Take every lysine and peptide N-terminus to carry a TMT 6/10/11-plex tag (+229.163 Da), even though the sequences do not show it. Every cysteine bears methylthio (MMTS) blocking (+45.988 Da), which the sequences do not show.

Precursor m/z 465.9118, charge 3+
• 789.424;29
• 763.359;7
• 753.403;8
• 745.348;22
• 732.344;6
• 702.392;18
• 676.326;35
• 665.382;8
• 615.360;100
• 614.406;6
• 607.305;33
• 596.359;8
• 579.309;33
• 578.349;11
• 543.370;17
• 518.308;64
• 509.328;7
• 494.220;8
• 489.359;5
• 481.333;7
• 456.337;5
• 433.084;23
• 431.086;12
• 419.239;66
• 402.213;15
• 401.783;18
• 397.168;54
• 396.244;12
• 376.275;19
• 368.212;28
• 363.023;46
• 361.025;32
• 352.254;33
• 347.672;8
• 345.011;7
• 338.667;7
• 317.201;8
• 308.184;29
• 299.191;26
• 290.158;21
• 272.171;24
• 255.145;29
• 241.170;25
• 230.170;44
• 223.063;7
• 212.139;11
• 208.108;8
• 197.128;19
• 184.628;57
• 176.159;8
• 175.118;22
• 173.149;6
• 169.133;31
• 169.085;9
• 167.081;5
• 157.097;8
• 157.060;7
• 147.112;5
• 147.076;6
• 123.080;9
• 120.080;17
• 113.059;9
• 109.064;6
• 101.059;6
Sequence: S[Phospho]PLSSPVFPR, 99%
Mods: phosphorylation on S1
Monoisotopic mass: 1394.7162 Da
Mass error: -1.9 ppm
Intensity explained: 55%
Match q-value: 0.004
Source protein: Desmin (Des, P31001)
Taxon: Mus musculus
Precursor neutral mass: 1394.714 Da
Fragment matches: y1 175.118, y2 272.171, y3 419.239, y4 518.308, y5 615.360, y5^2+ 308.184, y6 702.392, y7 789.424, b1 397.168, b2 494.220, b3 607.305, y2-NH3 255.145, y3-NH3 402.213, b2-H3PO4 396.244, b3-H3PO4 509.328, b4-H3PO4 596.359, b4-H2O 676.326, b5-H2O 763.359, a3 579.309, internal PV-CO 169.133, internal PV 197.128, imm. F 120.080, intact tag 230.170

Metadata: organism=Mus musculus. The sample: strain: C57BL/6J; material: quadriceps muscle; extract: TiO2 phosphopeptide enrichment (acetyl-lysine flow-through); sex: female; mixed groups: young, aged, aged + Corylin, pooled reference. Enzyme: trypsin. MS instrument: Orbitrap Fusion Lumos.